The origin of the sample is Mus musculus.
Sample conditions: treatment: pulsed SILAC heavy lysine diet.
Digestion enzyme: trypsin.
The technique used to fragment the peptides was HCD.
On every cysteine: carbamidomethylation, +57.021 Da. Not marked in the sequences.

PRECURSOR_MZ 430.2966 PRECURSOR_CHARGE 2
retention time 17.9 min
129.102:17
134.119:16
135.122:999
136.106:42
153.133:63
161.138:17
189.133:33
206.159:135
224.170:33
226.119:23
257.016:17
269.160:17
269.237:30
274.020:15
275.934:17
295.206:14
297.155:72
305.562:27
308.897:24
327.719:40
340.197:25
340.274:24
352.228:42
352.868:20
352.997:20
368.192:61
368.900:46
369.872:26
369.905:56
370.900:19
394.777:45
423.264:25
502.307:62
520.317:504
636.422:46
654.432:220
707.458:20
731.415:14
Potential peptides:
1) AK[Label:13C(6)]K[Label:13C(6)]PAGAAK[Label:13C(6)] - 0.99
Error: +0.1 ppm | Intensity explained: 84% | Cleavages seen: 8 of 8 | Precursor neutral mass: 858.579 Da | Order taken from the database: none
Interpreted peaks:
129.102:17 "?"
134.119:16 "?"
135.122:999 "y1-H2O+"
136.106:42 "y1-NH3+"
153.133:63 "y1+"
161.138:17 "?"
189.133:33 "b2-NH3+"
206.159:135 "b2+"
224.170:33 "y2+"
226.119:23 "int. PAG"
257.016:17 "?"
269.160:17 "?"
269.237:30 "int. K[Label:13C(6)]K[Label:13C(6)]"
274.020:15 "?"
275.934:17 "?"
295.206:14 "y3+"
297.155:72 "int. PAGA"
305.562:27 "?"
308.897:24 "?"
327.719:40 "y7++"
340.197:25 "?"
340.274:24 "b3+"
352.228:42 "y4+"
352.868:20 "?"
352.997:20 "?"
368.192:61 "int. PAGAA"
368.900:46 "?"
369.872:26 "?"
369.905:56 "?"
370.900:19 "?"
394.777:45 "y8++"
423.264:25 "y5+"
502.307:62 "?"
520.317:504 "y6+"
636.422:46 "b7+"
654.432:220 "y7+"
707.458:20 "b8+"
731.415:14 "?"